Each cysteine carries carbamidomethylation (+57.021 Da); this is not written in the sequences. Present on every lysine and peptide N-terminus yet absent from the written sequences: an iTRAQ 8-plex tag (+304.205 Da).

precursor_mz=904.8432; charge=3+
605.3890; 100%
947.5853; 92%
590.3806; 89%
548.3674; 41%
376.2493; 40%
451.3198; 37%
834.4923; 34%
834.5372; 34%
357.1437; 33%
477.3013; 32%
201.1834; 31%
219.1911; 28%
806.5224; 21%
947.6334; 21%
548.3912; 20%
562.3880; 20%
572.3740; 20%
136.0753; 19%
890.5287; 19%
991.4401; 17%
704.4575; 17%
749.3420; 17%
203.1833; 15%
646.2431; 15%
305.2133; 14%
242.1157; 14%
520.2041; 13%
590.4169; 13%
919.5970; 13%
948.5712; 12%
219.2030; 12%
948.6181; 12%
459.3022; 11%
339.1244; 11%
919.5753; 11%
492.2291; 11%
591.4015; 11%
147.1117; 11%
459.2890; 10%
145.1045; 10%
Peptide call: ATLPFIPGSDYSGIVDAVGPK (99%)
PTMs: only the fixed ones
Elemental formula: C111[13C]14H198N28[15N]2O36
Calculated monoisotopic mass: 2711.4995 Da
Share of listed intensity explained: 60%
Backbone bonds with an ion: 10 of 20
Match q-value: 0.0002
Measured neutral mass: 2711.508 Da
Order not shown by the fragments: P4-F5, P7-V15, D16-A17
Interpreted peaks: y3 605.3890, b6 947.5853, b3 590.3806, y2 548.3674, b1 376.2493, y1 451.3198, b5 834.4923, b2 477.3013, a3 562.3880, b3-H2O 572.3740, imm Y 136.0753, y6 890.5287, y4 704.4575, tag ion 305.2133, internal PGSDY 520.2041, b2-H2O 459.2890

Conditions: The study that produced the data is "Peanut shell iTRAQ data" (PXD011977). Organism of origin: Arachis hypogaea. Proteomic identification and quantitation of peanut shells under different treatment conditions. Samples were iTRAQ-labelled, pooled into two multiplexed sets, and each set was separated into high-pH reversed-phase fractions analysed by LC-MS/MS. Recorded for this sample: run type: fraction series; material: shell; extract: high-pH reversed-phase peptide fraction; itraq channels: mixed treatment conditions. The protein sample was treated with trypsin for digestion. MS used: TripleTOF 5600.